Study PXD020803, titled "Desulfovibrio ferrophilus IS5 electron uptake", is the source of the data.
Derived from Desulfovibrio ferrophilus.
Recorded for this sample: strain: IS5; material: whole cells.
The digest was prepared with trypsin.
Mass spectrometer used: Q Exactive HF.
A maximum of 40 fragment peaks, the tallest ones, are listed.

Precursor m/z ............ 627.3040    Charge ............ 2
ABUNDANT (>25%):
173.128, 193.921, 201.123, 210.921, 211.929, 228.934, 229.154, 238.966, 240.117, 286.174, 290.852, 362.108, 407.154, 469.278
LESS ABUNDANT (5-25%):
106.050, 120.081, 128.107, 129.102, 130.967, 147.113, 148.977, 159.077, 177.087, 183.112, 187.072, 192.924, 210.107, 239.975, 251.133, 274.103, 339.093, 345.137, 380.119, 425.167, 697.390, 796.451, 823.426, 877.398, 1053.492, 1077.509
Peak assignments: 106.050 is y1+; 177.087 is y2+; 823.426 is y7+; 1053.492 is y9+; 201.123 is b2+; 1077.509 is b9+; 159.077 is y2-H2O+; 274.103 is y3-H2O+; 183.112 is b2-H2O+; 173.128 is a2+
Assignment: VTDDVRYLDAS (confidence 60%)